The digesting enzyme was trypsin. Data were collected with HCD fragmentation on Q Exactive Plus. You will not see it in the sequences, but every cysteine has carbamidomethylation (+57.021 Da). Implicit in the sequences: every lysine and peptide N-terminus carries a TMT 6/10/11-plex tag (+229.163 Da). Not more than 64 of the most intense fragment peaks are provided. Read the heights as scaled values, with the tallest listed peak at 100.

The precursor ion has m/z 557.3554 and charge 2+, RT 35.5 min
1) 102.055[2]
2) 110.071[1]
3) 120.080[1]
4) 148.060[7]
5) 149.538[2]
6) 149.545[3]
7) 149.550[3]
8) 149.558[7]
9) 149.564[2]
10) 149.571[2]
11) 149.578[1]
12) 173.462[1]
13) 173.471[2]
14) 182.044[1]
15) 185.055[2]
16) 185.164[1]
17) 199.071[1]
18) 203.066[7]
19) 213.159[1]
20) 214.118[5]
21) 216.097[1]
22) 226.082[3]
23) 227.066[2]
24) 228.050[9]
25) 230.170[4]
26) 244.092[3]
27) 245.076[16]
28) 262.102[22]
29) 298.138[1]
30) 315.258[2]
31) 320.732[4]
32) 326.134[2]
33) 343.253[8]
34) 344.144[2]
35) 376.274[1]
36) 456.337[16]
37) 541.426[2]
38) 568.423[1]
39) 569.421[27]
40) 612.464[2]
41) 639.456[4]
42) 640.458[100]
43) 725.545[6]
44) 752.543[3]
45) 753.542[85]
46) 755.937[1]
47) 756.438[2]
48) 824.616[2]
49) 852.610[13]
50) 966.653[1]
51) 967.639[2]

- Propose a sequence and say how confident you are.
  ILIALVNE
Confidence: almost certain, 99%

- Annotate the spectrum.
  148.060 [y1 +E], 262.102 [y2 +N], 343.253 [b1 +I], 456.337 [b2 +L], 569.421 [b3 +I], 640.458 [b4 +A], 753.542 [b5 +L], 852.610 [b6 +V], 966.653 [b7 +N], 244.092 [y2-H2O], 245.076 [y2-NH3], 344.144 [y3-NH3], 315.258 [a1], 541.426 [a3], 612.464 [a4], 725.545 [a5], 824.616 [a6], 185.164 [LV-CO internal], 213.159 [LV internal], 214.118 [VN internal], 102.055 [immonium E], 230.170 [tag ion]